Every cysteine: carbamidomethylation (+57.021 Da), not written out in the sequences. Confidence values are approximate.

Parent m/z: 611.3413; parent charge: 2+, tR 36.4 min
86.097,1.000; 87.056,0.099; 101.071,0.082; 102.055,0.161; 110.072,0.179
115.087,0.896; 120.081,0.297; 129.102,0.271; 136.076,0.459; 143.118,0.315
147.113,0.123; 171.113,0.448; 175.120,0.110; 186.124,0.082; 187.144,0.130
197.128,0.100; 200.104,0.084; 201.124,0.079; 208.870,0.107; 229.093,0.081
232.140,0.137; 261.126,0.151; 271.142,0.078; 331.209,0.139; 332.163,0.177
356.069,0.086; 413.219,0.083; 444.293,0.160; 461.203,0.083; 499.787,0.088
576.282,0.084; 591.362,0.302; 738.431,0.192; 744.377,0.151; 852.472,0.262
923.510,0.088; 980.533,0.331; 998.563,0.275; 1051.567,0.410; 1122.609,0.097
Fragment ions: y1 175.120; y2 232.140; y3 331.209; y4 444.293; y5 591.362; y6 738.431; y7 852.472; y8 923.510; y9 980.533; y10 1051.567; y11 1122.609; b2 171.113; a2 143.118; int(AAG) 200.104; int(AAGA) 271.142; immonium L/I 86.097; immonium N 87.056; immonium F 120.081
Proposed peptide: VAAGANFFIVGR
Assignment confidence: 99%
Molecular formula: C57H88N16O14; Monoisotopic mass: 1220.6666 Da; Cleavages seen: 11 of 11

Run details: The sample analysed here came from Pocillopora acuta. The sample: material: whole larvae (pool of 10); time: stage 4 settler. Proteolysis was carried out with trypsin. Fragment spectra were generated by HCD and measured on Q Exactive HF.